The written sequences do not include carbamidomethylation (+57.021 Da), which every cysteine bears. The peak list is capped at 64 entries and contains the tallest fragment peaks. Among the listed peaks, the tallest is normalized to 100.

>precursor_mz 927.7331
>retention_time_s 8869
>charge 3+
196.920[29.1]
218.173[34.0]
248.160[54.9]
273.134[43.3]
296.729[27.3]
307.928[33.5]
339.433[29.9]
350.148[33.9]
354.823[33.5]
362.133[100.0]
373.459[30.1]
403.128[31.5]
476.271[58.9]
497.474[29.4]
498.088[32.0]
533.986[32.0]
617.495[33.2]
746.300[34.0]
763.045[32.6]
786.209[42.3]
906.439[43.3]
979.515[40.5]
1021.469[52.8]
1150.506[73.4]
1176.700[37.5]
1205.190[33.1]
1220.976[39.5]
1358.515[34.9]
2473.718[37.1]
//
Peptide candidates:
  DTYLGDWYSVNWMEDSDVEDLTK, probability 0.60
Matched peaks: 248.160 y2 | 476.271 y4 | 906.439 y8 | 1021.469 y9 | 1150.506 y10 | 362.133 b3-H2O

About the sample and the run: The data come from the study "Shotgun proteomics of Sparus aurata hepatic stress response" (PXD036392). The sample is from Sparus aurata. Experimental condition: material: liver; trial: overcrowding; time: 54 days. The enzyme used for digestion was trypsin. The mass spectrometer was Q Exactive.